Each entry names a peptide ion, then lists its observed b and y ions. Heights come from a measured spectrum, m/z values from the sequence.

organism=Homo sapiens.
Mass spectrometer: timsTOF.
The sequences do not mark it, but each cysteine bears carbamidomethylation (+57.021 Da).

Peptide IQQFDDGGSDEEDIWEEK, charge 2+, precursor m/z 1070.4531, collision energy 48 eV
370.208 = 242 b3
405.198 = 604 y3
591.277 = 516 y4
632.304 = 403 b5
704.361 = 177 y5
747.331 = 508 b6
819.388 = 999 y6
1063.433 = 177 b10
1336.554 = 81 y11
1393.575 = 201 y12
1436.545 = 250 b13
1508.602 = 306 y13

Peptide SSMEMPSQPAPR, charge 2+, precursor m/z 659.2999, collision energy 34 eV
306.112 = 579 b3
435.154 = 765 b4
440.262 = 703 y4
566.195 = 592 b5
568.320 = 579 y5
655.352 = 888 y6
752.405 = 974 y7
878.338 = 604 b8
883.445 = 999 y8
1012.488 = 542 y9

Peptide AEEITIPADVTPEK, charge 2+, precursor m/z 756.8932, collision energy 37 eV
330.130 = 292 b3
373.208 = 361 y3
443.214 = 380 b4
474.256 = 174 y4
544.261 = 728 b5
573.324 = 94 y5
657.345 = 179 b6
688.351 = 54 y6
759.388 = 94 y7
825.435 = 134 b8
856.441 = 999 y8
969.525 = 131 y9
1070.573 = 338 y10
1140.578 = 51 b11
1183.657 = 88 y11

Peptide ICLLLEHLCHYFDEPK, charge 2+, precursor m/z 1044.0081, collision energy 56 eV
387.206 = 432 b3
500.290 = 441 b4
635.304 = 999 y5
798.367 = 414 y6
879.476 = 594 b7
935.426 = 675 y7
1208.541 = 378 y9

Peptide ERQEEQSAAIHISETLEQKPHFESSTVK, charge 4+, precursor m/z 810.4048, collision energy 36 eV
479.715 = 525 b8 2+
516.261 = 285 y9 2+
543.252 = 418 b4
640.305 = 275 b11 2+
644.338 = 392 y11 2+
672.295 = 235 b5
696.847 = 500 b12 2+
740.363 = 999 b13 2+
797.404 = 403 y7
815.925 = 133 y14 2+
880.447 = 418 y15 2+
923.963 = 398 y16 2+
934.463 = 408 y8
958.422 = 173 b8
976.471 = 403 b17 2+
980.505 = 525 y17 2+
1029.460 = 245 b9
1031.516 = 127 y9
1040.501 = 428 b18 2+
1049.034 = 372 y18 2+
1104.548 = 367 b19 2+
1105.576 = 280 y19 2+

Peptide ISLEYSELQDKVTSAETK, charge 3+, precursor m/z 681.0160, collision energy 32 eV
377.203 = 405 y3
489.759 = 436 y9 2+
535.272 = 544 y5
553.788 = 557 y10 2+
606.313 = 335 b5
636.320 = 272 y6
674.851 = 303 y12 2+
718.367 = 664 y13 2+
797.404 = 557 b14 2+
799.899 = 803 y14 2+
863.483 = 291 y8
864.420 = 512 y15 2+
920.962 = 500 y16 2+
935.472 = 379 b8
964.478 = 999 y17 2+
978.510 = 259 y9

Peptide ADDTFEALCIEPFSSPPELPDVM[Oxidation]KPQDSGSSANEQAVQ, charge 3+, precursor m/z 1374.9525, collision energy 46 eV
445.241 = 850 y4
688.326 = 953 y6
750.294 = 264 b7
863.378 = 310 b8
1023.409 = 115 b9
1136.493 = 999 b10
1265.535 = 528 b11
1683.721 = 241 b15